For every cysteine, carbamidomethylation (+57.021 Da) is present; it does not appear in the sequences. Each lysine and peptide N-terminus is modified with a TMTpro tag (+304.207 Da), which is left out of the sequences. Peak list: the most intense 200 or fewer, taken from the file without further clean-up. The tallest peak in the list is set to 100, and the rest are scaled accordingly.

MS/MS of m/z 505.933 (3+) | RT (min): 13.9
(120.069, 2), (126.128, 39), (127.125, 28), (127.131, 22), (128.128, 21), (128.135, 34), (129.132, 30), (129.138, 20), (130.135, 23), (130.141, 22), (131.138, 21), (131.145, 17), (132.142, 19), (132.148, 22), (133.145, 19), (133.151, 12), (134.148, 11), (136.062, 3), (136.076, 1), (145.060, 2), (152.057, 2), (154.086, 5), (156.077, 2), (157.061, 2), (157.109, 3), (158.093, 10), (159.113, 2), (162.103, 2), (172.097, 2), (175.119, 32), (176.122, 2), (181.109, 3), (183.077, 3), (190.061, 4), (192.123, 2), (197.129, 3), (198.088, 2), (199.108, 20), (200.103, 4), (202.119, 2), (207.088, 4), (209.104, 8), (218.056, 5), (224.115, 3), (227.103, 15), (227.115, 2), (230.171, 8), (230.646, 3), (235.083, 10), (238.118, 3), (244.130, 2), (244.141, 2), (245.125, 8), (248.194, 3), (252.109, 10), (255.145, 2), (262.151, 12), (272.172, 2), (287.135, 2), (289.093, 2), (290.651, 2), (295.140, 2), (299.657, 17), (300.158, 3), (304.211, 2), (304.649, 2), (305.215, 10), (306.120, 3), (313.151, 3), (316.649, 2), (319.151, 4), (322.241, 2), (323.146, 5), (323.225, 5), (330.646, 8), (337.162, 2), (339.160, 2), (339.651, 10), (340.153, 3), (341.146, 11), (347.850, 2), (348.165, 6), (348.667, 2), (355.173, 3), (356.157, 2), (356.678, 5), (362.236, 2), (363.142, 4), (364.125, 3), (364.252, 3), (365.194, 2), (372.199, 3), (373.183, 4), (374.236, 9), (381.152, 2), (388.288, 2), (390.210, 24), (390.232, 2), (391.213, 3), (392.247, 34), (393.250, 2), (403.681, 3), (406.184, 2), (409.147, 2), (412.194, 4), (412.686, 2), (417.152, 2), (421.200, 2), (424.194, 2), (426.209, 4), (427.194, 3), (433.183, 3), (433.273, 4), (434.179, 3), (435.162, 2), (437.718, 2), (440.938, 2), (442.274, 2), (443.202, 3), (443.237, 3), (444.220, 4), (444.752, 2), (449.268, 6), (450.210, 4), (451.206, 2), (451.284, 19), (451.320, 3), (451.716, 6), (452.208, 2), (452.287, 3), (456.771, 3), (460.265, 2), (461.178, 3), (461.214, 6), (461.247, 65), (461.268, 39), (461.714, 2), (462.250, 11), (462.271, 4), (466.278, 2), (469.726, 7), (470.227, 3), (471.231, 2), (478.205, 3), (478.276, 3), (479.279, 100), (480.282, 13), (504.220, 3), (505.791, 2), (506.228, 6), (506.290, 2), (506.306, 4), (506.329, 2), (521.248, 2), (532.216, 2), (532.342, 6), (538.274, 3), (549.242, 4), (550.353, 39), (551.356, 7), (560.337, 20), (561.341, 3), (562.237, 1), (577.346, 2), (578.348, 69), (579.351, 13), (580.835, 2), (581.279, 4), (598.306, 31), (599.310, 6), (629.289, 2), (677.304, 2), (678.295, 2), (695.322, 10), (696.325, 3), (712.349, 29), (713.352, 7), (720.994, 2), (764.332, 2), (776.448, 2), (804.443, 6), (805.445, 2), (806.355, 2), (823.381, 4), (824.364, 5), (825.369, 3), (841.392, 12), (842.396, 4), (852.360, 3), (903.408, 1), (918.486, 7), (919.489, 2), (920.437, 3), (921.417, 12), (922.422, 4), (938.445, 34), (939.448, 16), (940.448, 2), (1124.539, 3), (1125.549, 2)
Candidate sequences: {"SSVPENHAQSR": "99%"}
Modified residues: only the fixed ones | Protein match: Serine/arginine repetitive matrix protein 2 (Srrm2, Q8BTI8) | Taxon: Mus musculus | Precursor neutral mass: 1514.777 Da
Labelled peaks: tag reporter 126.128, tag reporter 127.125, tag reporter 127.131, tag reporter 128.128, tag reporter 128.135, tag reporter 129.132, tag reporter 129.138, tag reporter 130.135, tag reporter 130.141, tag reporter 131.138, tag reporter 131.145, tag reporter 132.142, tag reporter 132.148, tag reporter 133.145, tag reporter 133.151, tag reporter 134.148, y1-H2O 157.109, y1-NH3 158.093, y1 175.119, y1 13C 176.122, internal HA-CO 181.109, internal VP 197.129, internal PE-CO 199.108, internal AQ 200.103, internal HA 209.104, internal NH-CO 224.115, internal PE 227.103, y2-H2O 244.141, y2-NH3 245.125, internal NH 252.109, y2 262.151, internal AQS 287.135, y5-H2O²⁺ 290.651, y5²⁺ 299.657, y5²⁺ 13C 300.158, tag ion 305.215, internal NHA 323.146, internal HAQ 337.162, internal PEN 341.146, y6-NH3²⁺ 348.165, y6-NH3²⁺ 13C 348.667, y6²⁺ 356.678, internal ENH-H2O 363.142, a1 364.252, y3-H2O 372.199, y3-NH3 373.183, internal ENH 381.152, y3 390.210, y3 13C 391.213, b1 392.247, b1 13C 393.250, y7-H2O²⁺ 412.194, y7-NH3²⁺ 412.686, y7²⁺ 421.200, internal HAQS 424.194, y4-H2O 443.237, y4-NH3 444.220, internal NHAQ 451.206, a2 451.284, y8-NH3²⁺ 461.214, y4 461.247, b2-H2O 461.268, y8-NH3²⁺ 13C 461.714, y4 13C 462.250, b2-H2O 13C 462.271, y8²⁺ 469.726, y8²⁺ 13C 470.227, internal PENH 478.205, b2 479.279, b2 13C 480.282, internal PENHA 549.242, a3 550.353, a3 13C 551.356, b3-H2O 560.337, b3-H2O 13C 561.341, b3 578.348, b3 13C 579.351, y5-NH3 581.279, y5 598.306, y5 13C 599.310, internal PENHAQ 677.304, y6-NH3 695.322, y6-NH3 13C 696.325, y6 712.349, y6 13C 713.352, a5 776.448, b5 804.443, b5 13C 805.445, y7-H2O 823.381, y7-NH3 824.364, y7-NH3 13C 825.369, y7 841.392, y7 13C 842.396, b6 918.486, b6 13C 919.489, y8-H2O 920.437, y8-NH3 921.417, y8-NH3 13C 922.422, y8 938.445, y8 13C 939.448, y8 13C2 940.448, y10 1124.539, y10 13C 1125.549

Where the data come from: The sample material stems from Mus musculus. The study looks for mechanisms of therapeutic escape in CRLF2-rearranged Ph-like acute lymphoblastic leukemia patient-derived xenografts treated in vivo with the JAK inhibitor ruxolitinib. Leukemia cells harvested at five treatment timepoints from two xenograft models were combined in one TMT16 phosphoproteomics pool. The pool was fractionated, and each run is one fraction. Experimental condition: run type: fraction series; material: leukemia cells from xenograft; health: CRLF2-rearranged Ph-like B-cell acute lymphoblastic leukemia; treatment: ruxolitinib in vivo; extract: TiO2 phosphopeptide enrichment; mixed channels: ruxolitinib 0, 3, 7, 28, 56 days in two xenograft models; fraction: 13. The protease used was trypsin. The spectra come from Q Exactive HF, and fragmentation was by HCD.